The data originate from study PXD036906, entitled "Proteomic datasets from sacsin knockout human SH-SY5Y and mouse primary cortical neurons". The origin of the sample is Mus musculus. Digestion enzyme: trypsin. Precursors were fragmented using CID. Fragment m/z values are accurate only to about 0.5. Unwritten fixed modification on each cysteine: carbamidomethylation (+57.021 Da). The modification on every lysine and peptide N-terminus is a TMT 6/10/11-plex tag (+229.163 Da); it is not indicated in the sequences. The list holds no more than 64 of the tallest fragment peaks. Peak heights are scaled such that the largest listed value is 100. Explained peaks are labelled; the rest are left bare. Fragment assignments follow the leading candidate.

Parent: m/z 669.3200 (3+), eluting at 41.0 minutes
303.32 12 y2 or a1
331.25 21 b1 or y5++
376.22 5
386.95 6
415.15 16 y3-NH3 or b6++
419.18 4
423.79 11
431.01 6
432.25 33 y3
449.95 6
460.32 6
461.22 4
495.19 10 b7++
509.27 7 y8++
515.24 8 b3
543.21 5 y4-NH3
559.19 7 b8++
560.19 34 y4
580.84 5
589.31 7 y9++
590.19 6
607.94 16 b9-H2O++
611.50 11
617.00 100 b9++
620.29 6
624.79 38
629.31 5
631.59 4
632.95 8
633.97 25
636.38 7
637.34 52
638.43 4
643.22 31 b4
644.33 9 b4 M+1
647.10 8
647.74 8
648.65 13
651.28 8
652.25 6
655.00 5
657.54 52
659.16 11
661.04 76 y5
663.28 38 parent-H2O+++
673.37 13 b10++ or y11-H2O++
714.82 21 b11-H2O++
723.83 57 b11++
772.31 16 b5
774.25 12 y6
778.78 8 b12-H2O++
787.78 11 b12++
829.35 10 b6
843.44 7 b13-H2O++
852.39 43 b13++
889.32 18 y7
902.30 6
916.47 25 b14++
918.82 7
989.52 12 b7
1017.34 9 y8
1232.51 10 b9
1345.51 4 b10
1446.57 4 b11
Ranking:
1. TPSQEGCQDLTQEQR 99%
Modified residues: only the fixed ones; Mass error: +0.4 ppm; Share of listed intensity explained: 68%; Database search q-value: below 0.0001; Protein: Peroxisomal ATPase PEX1 (Pex1, Q5BL07); Position in protein: 1180-1194; Species: Mus musculus; Measured neutral mass: 2004.938 Da; Stretches of unproven order: T1-S3